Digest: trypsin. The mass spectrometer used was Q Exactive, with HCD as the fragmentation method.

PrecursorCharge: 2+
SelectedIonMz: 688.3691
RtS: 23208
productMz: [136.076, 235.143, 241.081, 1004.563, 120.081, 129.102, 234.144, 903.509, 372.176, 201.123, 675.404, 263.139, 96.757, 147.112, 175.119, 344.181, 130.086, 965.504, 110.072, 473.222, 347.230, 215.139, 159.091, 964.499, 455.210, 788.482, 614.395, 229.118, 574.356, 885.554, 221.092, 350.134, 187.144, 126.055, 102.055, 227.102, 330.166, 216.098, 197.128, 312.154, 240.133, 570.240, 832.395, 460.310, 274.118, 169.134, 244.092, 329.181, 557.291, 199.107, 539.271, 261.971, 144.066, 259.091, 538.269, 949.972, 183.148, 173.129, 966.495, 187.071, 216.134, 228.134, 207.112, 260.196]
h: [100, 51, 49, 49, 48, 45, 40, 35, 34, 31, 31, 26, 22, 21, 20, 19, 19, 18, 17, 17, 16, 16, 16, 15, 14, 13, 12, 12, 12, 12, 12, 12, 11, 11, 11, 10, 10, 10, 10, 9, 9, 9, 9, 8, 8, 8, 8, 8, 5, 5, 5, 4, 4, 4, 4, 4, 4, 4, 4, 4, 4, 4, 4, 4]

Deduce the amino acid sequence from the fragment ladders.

The precursor m/z of 688.3691 at charge 2+ translates to a neutral mass of 1374.724 Da.

y ladder as read from the C-terminus, with water plus a proton (19.018) as the base:
y1 147.112: +128.094 = K
y2 234.144: +87.032 = S
y3 347.230: +113.086 = L/I
y4 460.310: +113.080 = L/I
y5 574.356: +114.046 = N
y6 675.404: +101.048 = T
y7 788.482: +113.078 = L/I
y8 903.509: +115.027 = D
y9 1004.563: +101.054 = T
Delta mass, final y ion to intact peptide (MH+): 371.17 = an open gap

From the N-terminus, the b series, with one proton (1.007) as its origin:
b1 144.066: +143.059 = T with the terminal +42.01
b2 259.091: +115.025 = D
b3 372.176: +113.085 = L/I
b4 473.222: +101.046 = T

The peptide (ac)-TDLTDITNLLSK is the match, with a theoretical mass of 1374.724 Da. Telling L from I takes more than these masses.

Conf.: 0.99
Assigned peaks: 129.102 is y_1-18, 130.086 is y_1-17, 144.066 is b_1, 147.112 is y_1, 216.134 is y_2-18, 234.144 is y_2, 241.081 is b_2-18, 259.091 is b_2, 312.154 is int DLT-18, 329.181 is int ITN, 330.166 is int DLT, 344.181 is a_3, 347.230 is y_3, 372.176 is b_3, 455.210 is b_4-18, 460.310 is y_4, 473.222 is b_4, 570.240 is b_5-18, 574.356 is y_5, 675.404 is y_6, 788.482 is y_7, 903.509 is y_8, 1004.563 is y_9